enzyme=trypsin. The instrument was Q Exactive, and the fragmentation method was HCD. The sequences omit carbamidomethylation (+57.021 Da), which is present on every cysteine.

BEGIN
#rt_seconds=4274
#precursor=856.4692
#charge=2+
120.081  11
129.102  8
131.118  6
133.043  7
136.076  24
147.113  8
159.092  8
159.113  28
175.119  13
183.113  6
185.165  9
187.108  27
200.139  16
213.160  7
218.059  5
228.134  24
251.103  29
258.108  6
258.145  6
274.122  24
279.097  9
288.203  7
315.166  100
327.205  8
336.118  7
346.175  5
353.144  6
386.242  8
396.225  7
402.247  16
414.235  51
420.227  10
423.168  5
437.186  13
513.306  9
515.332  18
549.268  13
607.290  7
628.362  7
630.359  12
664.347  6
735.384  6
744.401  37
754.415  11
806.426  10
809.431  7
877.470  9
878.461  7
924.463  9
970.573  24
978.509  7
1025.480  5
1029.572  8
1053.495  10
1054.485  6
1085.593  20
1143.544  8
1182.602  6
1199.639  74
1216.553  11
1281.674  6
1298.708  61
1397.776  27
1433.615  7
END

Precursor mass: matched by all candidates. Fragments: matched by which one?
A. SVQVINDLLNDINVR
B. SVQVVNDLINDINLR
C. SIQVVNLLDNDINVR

Answer: B
The b and y ion matches total 6 for A, 15 for B and 1 for C.

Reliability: 0.99
Peak assignments: {"b3+": 315.17, "y10+": 1199.64, "y11+": 1298.71, "b4+": 414.24, "y6+": 744.40, "a2+": 159.11, "b2+": 187.11, "y12+": 1397.78, "y8+": 970.57, "int VQ": 228.13, "y9+": 1085.59, "y4+": 515.33, "y3+": 402.25, "int VQ-CO": 200.14, "y1+": 175.12, "y5+": 630.36, "y13-H2O++": 754.42, "b5+": 513.31, "int VQV": 327.21, "a4+": 386.24, "b4-H2O+": 396.23, "y2+": 288.20, "y11-NH3+": 1281.67, "y10-NH3+": 1182.60}